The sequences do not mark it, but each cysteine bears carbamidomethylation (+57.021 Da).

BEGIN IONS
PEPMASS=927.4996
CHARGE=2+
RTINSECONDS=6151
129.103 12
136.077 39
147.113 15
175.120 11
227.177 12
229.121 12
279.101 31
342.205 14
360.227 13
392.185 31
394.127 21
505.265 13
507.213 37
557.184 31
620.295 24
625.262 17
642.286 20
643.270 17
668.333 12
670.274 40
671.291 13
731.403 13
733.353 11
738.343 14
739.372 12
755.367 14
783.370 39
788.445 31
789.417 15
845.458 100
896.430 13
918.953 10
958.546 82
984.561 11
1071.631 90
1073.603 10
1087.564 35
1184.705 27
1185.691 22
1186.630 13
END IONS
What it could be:
#1 YDYDLIIIGGGSGGLAAAK - 0.99
Modified residues: none; Molecular formula: C84H132N20O27; Precursor mass error: +14.9 ppm; Share of listed intensity explained: 73%; Backbone bonds with an ion: 9 of 18; Measured neutral mass: 1852.985 Da; Cleavage: one end was not made by the enzyme; Stretches of unproven order: Y1-D2, Y3-D4, G11-L15
Explained peaks: 129.103 [y1-H2O], 136.077 [immonium Y], 147.113 [y1], 227.177 [int(LI)], 229.121 [int(DL)], 279.101 [b2], 342.205 [int(DLI)], 360.227 [y4], 392.185 [int(YDL)], 394.127 [int(DYD)], 505.265 [int(YDLI)], 507.213 [int(DYDL)], 557.184 [b4], 670.274 [b5], 731.403 [y9], 755.367 [a6], 783.370 [b6], 788.445 [y17^2], 845.458 [y11], 896.430 [b7], 958.546 [y12], 1071.631 [y13], 1184.705 [y14]

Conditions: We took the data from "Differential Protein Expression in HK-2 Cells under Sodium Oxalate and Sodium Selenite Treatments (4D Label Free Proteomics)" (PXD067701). The sample analysed here came from Homo sapiens. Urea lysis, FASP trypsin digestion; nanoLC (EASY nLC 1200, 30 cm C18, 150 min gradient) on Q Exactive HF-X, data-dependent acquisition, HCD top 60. Sample conditions: strain: HK-2; material: cells; treatment: sodium oxalate. The protease used was trypsin. Peptide fragmentation: HCD.